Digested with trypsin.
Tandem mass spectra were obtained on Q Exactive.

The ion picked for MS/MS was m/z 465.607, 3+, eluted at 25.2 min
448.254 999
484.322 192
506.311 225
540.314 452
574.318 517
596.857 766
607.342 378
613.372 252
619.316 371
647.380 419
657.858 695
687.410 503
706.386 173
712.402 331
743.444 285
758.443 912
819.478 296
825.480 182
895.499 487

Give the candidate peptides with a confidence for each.
TTLALHAIAEVQK (very strong)

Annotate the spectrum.
574.318 y5; 687.410 y6; 758.443 y7; 895.499 y8; 448.254 y8^2; 540.314 y10^2; 596.857 y11^2; 647.380 y12^2

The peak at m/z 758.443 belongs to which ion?
That peak, m/z 758.443, is y7: the last 7 residues (AIAEVQK), charge 1+.

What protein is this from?
DNA repair protein recA homolog 1, chloroplastic (RECA, Q39199), residues 149 to 161 (shared; other genes: 3).

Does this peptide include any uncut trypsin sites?
Count: 0.